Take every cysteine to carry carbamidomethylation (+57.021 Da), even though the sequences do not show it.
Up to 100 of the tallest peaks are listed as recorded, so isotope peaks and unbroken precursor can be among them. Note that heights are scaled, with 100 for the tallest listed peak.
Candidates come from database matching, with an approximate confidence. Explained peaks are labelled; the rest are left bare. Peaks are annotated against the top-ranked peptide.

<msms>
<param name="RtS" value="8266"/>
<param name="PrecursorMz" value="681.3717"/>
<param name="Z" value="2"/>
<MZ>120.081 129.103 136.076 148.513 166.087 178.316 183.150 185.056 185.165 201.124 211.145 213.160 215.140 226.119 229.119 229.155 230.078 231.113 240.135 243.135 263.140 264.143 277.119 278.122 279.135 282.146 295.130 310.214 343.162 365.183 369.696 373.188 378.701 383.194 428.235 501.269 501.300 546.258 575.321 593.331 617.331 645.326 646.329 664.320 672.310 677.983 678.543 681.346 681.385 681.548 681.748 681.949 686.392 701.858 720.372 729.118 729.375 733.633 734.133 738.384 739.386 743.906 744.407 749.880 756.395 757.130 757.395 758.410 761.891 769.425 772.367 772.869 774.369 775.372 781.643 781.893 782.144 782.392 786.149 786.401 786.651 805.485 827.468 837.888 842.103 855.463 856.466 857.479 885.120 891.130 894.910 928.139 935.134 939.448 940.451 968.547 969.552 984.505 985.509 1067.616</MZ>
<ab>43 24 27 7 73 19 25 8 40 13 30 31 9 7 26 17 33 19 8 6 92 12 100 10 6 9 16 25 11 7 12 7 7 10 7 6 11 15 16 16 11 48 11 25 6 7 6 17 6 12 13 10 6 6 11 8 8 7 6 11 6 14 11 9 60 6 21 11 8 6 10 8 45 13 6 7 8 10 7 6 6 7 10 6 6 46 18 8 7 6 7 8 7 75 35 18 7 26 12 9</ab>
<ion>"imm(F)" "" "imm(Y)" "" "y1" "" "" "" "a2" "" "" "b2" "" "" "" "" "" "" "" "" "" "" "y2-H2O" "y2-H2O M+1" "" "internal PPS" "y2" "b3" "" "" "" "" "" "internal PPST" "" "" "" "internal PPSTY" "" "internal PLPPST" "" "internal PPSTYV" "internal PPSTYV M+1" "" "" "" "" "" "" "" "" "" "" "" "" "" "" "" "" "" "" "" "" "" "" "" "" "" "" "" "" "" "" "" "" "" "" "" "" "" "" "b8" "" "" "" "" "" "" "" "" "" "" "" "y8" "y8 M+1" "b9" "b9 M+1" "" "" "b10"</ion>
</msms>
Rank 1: LVPLPPSTYVEF
Probability: 99%
Modified residues: none | Chemical formula: C67H100N12O18 | Theoretical neutral mass: 1360.7279 Da | Matched intensity: 37% | Organism: Homo sapiens | Neutral mass: 1360.729 Da | Termini: one end was not made by the enzyme

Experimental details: The biological source of the sample is Homo sapiens. Experimental condition: method: Orbitrap Fusion Lumos, chymotrypsin digest, EThcD. Protein cleavage by chymotrypsin. Precursors were fragmented using HCD.